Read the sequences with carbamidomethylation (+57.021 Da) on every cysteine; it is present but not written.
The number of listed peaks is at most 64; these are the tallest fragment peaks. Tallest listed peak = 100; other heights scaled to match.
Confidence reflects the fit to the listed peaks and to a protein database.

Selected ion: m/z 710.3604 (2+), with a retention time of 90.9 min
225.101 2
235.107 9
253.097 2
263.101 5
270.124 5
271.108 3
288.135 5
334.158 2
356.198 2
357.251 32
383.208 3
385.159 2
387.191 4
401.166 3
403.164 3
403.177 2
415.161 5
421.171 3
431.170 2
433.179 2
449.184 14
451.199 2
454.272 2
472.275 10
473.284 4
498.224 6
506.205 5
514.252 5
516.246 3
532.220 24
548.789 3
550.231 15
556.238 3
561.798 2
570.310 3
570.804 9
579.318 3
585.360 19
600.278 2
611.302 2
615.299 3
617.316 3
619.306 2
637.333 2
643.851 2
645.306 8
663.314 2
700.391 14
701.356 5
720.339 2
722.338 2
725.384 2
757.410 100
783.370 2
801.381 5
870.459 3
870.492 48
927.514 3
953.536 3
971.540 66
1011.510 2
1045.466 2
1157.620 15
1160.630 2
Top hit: DFWTIGS[Formyl]IDPIK, high
Mass error: -1.4 ppm; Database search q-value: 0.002; Order taken from the database: D1-F2, P10-K12
Assignments: 235.107 a2, 263.101 b2, 270.124 WT-H2O internal, 288.135 WT internal, 334.158 FW internal, 357.251 y3, 387.191 TIGS[Formyl] internal, 401.166 GS[Formyl]ID internal, 431.170 b3-H2O, 449.184 b3, 454.272 y4-H2O, 472.275 y4, 532.220 b4-H2O, 550.231 b4, 570.310 y10-H2O^2, 570.804 y10-NH3^2, 579.318 y10^2, 585.360 y5, 643.851 y11-H2O^2, 645.306 b5-H2O, 663.314 b5, 700.391 y6, 701.356 prec-H2O^2, 720.339 b6, 757.410 y7, 870.492 y8, 953.536 y9-H2O, 971.540 y9, 1045.466 b9-H2O, 1157.620 y10

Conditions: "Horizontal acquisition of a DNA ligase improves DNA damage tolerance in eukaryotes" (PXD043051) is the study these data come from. The sample derives from Adineta vaga. The sample: material: whole animal soluble protein extract. Proteolysis was carried out with trypsin. The peptides were measured on timsTOF Pro.